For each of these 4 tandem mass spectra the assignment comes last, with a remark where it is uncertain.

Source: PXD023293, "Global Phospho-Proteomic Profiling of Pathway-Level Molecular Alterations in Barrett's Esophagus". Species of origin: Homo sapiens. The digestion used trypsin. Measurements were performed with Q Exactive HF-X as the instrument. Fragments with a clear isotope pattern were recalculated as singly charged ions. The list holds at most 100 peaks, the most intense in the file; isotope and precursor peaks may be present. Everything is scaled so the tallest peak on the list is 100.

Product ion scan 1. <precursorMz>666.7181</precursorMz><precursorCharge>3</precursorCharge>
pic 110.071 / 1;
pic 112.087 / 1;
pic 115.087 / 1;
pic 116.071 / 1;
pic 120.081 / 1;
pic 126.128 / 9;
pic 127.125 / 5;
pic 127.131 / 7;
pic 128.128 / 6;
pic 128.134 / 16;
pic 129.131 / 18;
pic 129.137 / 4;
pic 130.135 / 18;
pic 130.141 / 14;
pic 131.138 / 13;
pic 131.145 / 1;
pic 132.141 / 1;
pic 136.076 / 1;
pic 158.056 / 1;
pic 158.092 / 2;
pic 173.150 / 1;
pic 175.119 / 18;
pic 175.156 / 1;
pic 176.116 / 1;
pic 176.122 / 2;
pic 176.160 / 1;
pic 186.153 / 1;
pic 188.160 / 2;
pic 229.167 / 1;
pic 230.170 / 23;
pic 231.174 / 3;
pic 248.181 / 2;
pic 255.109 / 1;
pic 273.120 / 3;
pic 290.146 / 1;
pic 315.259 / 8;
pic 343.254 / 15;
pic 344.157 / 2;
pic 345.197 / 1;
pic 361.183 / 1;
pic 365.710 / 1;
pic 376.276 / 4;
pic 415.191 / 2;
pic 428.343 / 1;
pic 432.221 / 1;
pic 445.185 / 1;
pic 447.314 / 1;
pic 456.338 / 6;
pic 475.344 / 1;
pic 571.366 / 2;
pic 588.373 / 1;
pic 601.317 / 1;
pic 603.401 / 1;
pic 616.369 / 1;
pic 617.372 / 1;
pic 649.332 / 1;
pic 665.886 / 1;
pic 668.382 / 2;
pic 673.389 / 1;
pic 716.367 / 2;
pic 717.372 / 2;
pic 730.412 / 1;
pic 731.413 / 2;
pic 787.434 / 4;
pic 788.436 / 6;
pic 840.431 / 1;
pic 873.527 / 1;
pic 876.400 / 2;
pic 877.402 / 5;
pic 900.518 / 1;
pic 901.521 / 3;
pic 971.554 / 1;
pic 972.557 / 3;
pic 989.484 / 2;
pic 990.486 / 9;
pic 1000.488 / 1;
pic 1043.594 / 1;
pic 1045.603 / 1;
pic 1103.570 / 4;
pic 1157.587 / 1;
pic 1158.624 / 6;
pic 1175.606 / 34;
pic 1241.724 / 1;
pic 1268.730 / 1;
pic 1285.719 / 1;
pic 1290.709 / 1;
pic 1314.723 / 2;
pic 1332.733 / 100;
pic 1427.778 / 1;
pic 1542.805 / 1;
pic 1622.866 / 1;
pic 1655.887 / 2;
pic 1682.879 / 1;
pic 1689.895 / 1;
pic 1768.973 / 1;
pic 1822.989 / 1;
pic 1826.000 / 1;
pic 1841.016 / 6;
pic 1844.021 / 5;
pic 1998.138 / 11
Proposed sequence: [TMT6plex]-ILDETK[TMT6plex]GDYEK[TMT6plex] (confidence 60%)
Marked peaks: 376.28 is y1, 668.38 is y3, 840.43 is y5, 1427.78 is y8, 1542.81 is y9, 1655.89 is y10, 343.25 is b1, 456.34 is b2, 571.37 is b3, 1622.87 is b10, 315.26 is a1, 428.34 is a2, 1998.14 is precursor, 136.08 is immonium Y, 230.17 is intact tag, 126.13 is reporter ion, 127.13 is reporter ion, 127.13 is reporter ion, 128.13 is reporter ion, 128.13 is reporter ion, 129.13 is reporter ion, 129.14 is reporter ion, 130.14 is reporter ion, 130.14 is reporter ion, 131.14 is reporter ion, 131.15 is reporter ion, 132.14 is reporter ion+i, 231.17 is intact tag+i

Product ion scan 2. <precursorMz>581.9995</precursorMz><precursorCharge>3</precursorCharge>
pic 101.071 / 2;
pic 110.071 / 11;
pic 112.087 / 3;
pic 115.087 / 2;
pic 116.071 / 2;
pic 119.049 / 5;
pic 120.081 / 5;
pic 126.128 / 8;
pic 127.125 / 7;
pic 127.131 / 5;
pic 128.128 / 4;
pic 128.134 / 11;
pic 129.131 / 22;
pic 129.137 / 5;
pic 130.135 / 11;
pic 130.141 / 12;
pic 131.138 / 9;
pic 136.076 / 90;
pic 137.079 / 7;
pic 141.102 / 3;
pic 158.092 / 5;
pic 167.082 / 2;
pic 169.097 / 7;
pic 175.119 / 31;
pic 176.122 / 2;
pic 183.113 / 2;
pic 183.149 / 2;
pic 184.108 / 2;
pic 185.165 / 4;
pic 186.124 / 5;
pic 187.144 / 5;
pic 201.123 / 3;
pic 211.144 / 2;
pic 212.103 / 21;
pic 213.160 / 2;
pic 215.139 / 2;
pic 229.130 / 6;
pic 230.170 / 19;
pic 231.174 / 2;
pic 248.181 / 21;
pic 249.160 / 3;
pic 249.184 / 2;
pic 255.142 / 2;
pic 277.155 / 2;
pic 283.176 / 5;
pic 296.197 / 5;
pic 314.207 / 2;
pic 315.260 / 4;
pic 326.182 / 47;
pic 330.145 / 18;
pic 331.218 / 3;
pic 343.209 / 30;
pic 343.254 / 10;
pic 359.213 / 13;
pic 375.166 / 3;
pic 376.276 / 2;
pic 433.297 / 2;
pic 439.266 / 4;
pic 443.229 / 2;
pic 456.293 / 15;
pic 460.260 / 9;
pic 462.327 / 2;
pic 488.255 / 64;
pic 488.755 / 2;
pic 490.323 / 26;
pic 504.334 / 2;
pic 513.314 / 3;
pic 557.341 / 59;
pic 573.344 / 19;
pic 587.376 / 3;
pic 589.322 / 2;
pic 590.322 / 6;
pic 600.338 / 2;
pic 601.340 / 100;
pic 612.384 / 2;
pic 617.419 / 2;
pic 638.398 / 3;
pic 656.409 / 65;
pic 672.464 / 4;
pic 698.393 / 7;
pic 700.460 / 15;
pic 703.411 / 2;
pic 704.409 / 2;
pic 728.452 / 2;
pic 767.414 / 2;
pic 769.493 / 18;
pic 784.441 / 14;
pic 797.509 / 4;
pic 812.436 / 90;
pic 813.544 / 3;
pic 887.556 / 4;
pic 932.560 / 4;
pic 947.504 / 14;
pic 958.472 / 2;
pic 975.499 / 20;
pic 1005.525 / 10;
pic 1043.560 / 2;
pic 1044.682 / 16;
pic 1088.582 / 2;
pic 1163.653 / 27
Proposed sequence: [TMT6plex]-EELPNYLVTLPAR (confidence 99%)
Marked peaks: 175.12 is y1, 343.21 is y3, 456.29 is y4, 557.34 is y5, 656.41 is y6, 769.49 is y7, 932.56 is y8, 359.21 is b1, 488.26 is b2, 601.34 is b3, 698.39 is b4, 812.44 is b5, 975.50 is b6, 1088.58 is b7, 158.09 is y1-NH3, 229.13 is y2-NH3, 326.18 is y3-NH3, 439.27 is y4-NH3, 638.40 is y6-H2O, 958.47 is b6-NH3, 331.22 is a1, 460.26 is a2, 573.34 is a3, 784.44 is a5, 947.50 is a6, 141.10 is internal PA-CO, 169.10 is internal PA, 183.11 is internal VT-H2O, 183.15 is internal LP-CO, 184.11 is internal PN-CO, 185.17 is internal LV-CO, 187.14 is internal TL-CO, 201.12 is internal VT, 211.14 is internal LP, 212.10 is internal PN, 213.16 is internal LV, 215.14 is internal TL, 249.16 is internal YL-CO, 277.16 is internal YL, 296.20 is internal LVT-H2O, 314.21 is internal LVT, 375.17 is internal PNY, 112.09 is immonium R-NH3, 136.08 is immonium Y, 230.17 is intact tag, 126.13 is reporter ion, 127.13 is reporter ion, 127.13 is reporter ion, 128.13 is reporter ion, 128.13 is reporter ion, 129.13 is reporter ion, 129.14 is reporter ion, 130.14 is reporter ion, 130.14 is reporter ion, 131.14 is reporter ion, 137.08 is immonium Y+i, 176.12 is y1+i, 231.17 is intact tag+i

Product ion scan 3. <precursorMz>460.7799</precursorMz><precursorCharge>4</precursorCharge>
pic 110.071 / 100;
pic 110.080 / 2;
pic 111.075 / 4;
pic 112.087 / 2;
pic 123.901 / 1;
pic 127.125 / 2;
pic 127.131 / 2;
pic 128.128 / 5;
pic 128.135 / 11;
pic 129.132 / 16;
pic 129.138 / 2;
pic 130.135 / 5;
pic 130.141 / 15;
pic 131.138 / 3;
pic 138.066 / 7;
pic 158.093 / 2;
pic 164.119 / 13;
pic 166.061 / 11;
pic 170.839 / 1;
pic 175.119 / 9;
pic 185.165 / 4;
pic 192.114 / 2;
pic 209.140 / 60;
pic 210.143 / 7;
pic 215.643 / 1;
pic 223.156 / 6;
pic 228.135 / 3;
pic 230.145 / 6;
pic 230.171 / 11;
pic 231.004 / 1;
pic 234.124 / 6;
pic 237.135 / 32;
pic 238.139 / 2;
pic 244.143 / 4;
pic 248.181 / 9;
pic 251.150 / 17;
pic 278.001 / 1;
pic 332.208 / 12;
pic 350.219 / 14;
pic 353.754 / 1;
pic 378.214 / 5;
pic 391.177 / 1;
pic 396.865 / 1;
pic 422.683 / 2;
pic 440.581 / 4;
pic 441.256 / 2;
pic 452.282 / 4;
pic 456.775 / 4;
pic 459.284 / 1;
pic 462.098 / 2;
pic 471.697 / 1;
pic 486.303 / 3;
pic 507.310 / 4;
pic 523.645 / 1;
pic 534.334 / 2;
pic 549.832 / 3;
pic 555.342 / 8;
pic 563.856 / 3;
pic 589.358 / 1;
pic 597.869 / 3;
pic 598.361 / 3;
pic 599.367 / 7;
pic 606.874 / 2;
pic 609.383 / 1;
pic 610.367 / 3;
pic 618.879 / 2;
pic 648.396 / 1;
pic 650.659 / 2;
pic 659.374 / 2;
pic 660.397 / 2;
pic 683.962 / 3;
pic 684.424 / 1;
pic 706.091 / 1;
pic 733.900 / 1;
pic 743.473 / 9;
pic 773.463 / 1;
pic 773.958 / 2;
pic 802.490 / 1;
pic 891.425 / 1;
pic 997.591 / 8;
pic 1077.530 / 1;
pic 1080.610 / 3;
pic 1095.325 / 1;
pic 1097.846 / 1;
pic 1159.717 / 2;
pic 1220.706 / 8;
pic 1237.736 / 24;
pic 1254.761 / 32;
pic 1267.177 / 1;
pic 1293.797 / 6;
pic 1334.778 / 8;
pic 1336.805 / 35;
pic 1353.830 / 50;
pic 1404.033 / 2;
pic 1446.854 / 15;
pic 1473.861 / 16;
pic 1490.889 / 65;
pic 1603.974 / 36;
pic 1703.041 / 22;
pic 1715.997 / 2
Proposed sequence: HVLHVQLNRPNK[TMT6plex]R (confidence 99%)
Marked peaks: 175.12 is y1, 743.47 is y4, 507.31 is y6²⁺, 563.86 is y7²⁺, 1254.76 is y8, 1353.83 is y9, 1490.89 is y10, 1603.97 is y11, 802.49 is y11²⁺, 1703.04 is y12, 237.14 is b2, 350.22 is b3, 244.14 is b4²⁺, 158.09 is y1-NH3, 555.34 is y7-NH3²⁺, 1237.74 is y8-NH3, 1336.81 is y9-NH3, 1473.86 is y10-NH3, 332.21 is b3-H2O, 1080.61 is b9-NH3, 209.14 is a2, 223.16 is internal LH-CO, 228.14 is internal VQ, 251.15 is internal LH, 110.07 is immonium H, 112.09 is immonium R-NH3, 230.17 is intact tag, 127.13 is reporter ion, 127.13 is reporter ion, 128.13 is reporter ion, 128.14 is reporter ion, 129.13 is reporter ion, 129.14 is reporter ion, 130.14 is reporter ion, 130.14 is reporter ion, 131.14 is reporter ion, 111.08 is immonium H+i, 210.14 is a2+i, 238.14 is b2+i

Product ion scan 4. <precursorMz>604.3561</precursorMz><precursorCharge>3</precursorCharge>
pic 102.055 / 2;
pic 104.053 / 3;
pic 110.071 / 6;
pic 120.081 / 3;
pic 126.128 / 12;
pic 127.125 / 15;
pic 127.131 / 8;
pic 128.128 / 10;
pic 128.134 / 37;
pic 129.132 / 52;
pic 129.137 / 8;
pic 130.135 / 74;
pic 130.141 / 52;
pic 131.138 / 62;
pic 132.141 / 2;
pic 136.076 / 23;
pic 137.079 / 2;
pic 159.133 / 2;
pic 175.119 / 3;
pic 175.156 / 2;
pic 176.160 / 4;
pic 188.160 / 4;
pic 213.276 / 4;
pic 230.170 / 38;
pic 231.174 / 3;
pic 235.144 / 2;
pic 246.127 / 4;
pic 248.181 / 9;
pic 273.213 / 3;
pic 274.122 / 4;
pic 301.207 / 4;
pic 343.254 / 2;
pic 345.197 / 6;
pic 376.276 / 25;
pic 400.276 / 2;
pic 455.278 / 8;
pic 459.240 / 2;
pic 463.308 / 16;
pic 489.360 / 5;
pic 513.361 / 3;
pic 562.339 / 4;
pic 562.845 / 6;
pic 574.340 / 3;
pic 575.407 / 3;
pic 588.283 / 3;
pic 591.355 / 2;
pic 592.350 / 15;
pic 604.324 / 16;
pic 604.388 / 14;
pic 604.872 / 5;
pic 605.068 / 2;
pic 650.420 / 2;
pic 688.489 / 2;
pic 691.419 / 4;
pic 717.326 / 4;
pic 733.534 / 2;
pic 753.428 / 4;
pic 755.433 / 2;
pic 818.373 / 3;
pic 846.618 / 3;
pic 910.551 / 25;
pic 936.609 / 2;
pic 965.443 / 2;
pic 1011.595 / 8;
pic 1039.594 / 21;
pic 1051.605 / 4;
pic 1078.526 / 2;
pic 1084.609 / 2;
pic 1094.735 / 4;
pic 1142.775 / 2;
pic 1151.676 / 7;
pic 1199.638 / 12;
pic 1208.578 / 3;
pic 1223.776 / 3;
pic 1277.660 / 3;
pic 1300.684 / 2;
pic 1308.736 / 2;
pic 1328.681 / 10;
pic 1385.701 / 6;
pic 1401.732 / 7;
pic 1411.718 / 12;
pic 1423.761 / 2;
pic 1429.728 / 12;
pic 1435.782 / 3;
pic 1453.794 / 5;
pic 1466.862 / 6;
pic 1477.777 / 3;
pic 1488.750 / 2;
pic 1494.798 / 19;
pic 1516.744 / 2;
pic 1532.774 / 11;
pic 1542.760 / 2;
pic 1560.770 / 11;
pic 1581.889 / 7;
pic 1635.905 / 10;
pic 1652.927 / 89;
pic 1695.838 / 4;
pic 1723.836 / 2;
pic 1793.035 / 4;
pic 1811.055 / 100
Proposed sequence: [TMT6plex]-DNEETFLK[TMT6plex]K[TMT6plex] (confidence 90%)
Marked peaks: 376.28 is y1, 733.53 is y2, 846.62 is y3, 1094.74 is y5, 1223.78 is y6, 1466.86 is y8, 345.20 is b1, 459.24 is b2, 588.28 is b3, 717.33 is b4, 818.37 is b5, 965.44 is b6, 1078.53 is b7, 1435.78 is b8, 1811.06 is precursor, 102.06 is immonium E, 120.08 is immonium F, 230.17 is intact tag, 126.13 is reporter ion, 127.13 is reporter ion, 127.13 is reporter ion, 128.13 is reporter ion, 128.13 is reporter ion, 129.13 is reporter ion, 129.14 is reporter ion, 130.14 is reporter ion, 130.14 is reporter ion, 131.14 is reporter ion, 132.14 is reporter ion+i, 231.17 is intact tag+i